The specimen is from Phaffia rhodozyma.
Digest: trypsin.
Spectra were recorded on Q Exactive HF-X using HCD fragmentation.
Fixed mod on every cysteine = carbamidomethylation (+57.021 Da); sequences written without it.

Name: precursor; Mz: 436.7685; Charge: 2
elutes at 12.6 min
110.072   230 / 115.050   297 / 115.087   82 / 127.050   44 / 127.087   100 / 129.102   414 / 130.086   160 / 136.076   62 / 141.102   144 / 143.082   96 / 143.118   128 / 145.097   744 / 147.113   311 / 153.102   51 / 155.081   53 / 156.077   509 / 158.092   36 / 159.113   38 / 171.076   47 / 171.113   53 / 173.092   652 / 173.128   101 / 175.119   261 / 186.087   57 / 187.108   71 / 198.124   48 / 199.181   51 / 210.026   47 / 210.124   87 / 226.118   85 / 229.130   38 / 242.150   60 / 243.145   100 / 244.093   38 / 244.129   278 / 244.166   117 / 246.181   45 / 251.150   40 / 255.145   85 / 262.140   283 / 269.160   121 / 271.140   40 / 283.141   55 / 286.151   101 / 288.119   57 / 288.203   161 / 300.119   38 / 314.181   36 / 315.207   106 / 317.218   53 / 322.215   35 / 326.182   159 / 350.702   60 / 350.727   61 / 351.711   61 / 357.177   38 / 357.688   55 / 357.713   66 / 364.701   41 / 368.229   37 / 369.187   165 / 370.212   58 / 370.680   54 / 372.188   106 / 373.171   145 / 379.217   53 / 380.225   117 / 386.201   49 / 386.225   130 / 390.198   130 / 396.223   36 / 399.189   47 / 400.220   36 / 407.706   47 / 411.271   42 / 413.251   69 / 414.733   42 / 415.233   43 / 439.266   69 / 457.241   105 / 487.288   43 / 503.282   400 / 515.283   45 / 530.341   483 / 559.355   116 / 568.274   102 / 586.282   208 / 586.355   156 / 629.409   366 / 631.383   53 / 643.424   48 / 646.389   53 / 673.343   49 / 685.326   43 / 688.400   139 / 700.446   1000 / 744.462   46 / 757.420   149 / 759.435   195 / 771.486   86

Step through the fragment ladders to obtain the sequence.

Given a precursor m/z of 436.7685 and a charge of 2+, the neutral mass equals 871.522 Da.

We read the y series from the C-terminus, starting from water plus a proton (19.018):
y1 175.119: +156.101 = R
y2 288.203: +113.084 = L/I
y(n) 530.341: +242.138 = tentatively E + L/I, or K + N, order unknown
y(n) 629.409: +99.068 = V
y(n) 700.446: +71.037 = A
y(n) 771.486: +71.040 = A
From the final y ion to the whole peptide (MH+): 101.04 = T

b series from the N-terminal end, starting value H+ (1.007):
b2 173.092: +172.085 = tentatively A + T, order unknown
b3 244.129: +71.037 = A

Result: TAAV[gap 242.138]LR, incomplete where a mass is shown. L is written for L/I.

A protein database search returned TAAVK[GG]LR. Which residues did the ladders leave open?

242.138 Da is K[GG], whose residues add up to 242.138.
Total: 871.524 Da calculated, 871.522 Da from the precursor.

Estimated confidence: secure, 99%
Assigned peaks: a2 at 145.097; b2-H2O at 155.081; y1-NH3 at 158.092; b2 at 173.092; y1 at 175.119; b3-H2O at 226.118; int(AAV) at 242.150; b3 at 244.129; y2 at 288.203; y4++ at 315.207; y5++ at 350.727; int(AVK[GG]) at 413.251; y3 at 530.341; y4 at 629.409; y5 at 700.446; y6 at 771.486